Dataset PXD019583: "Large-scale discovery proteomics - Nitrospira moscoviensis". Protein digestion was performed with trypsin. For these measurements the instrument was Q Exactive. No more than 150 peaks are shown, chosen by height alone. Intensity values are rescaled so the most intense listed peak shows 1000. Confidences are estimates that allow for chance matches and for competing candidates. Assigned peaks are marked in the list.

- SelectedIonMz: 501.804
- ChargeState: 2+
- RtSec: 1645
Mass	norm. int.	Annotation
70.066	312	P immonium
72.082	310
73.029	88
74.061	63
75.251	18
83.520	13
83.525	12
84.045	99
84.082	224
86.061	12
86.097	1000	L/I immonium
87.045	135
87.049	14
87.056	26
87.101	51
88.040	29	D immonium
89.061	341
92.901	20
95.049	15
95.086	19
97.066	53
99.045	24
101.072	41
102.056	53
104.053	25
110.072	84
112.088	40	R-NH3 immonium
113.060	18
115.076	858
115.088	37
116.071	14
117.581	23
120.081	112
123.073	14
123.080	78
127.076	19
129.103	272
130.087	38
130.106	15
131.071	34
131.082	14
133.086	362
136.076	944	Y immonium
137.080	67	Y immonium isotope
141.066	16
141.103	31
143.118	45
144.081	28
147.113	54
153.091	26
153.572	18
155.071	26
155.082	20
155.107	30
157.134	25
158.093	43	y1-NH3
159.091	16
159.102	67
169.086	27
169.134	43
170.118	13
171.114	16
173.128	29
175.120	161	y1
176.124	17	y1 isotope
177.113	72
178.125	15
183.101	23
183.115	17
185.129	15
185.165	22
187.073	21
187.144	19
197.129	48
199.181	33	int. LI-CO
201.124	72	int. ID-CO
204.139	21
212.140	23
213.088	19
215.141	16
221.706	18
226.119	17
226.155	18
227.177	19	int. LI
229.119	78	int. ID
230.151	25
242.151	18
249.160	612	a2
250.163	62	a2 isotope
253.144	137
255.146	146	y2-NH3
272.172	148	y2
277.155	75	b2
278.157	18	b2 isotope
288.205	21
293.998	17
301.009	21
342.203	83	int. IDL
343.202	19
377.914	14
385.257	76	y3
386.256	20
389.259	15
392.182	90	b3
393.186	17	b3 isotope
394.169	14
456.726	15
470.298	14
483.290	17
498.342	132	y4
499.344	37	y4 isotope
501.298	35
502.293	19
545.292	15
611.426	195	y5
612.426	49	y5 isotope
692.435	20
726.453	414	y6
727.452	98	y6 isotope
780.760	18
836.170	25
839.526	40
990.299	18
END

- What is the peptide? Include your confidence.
  YIDLIIPR
Certainty: almost certain, 99%

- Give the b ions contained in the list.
  b2 and b3.

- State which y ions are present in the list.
  y1, y2, y3, y4, y5 and y6.